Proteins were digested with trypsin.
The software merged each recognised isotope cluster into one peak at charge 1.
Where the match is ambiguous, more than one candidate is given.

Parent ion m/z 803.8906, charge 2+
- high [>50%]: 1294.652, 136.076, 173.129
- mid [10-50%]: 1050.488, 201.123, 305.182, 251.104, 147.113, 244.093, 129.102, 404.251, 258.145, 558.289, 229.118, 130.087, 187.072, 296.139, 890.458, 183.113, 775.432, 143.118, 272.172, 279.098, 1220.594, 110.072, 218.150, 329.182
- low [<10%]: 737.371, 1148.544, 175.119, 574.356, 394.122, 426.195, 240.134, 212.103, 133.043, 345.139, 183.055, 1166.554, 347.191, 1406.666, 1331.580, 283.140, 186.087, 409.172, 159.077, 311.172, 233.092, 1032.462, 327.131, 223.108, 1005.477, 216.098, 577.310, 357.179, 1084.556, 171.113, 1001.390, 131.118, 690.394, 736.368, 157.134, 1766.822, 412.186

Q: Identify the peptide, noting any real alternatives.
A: SIGEGIC[+57.0215]DSNGIVSAK 0.99

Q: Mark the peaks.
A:
129.102: y1-H2O
130.087: y1-NH3
133.043: imm C(cam)
143.118: int. IG-CO
147.113: y1
159.077: int. SA
171.113: int. IG
173.129: a2
183.113: b2-H2O
187.072: int. GE
201.123: b2
218.150: y2
240.134: b3-H2O
244.093: int. GEG
258.145: b3
305.182: y3
357.179: int. IGEG
404.251: y4
426.195: b5-H2O
574.356: y6
775.432: y8
890.458: y9
1050.488: y10
1220.594: y12
1406.666: y14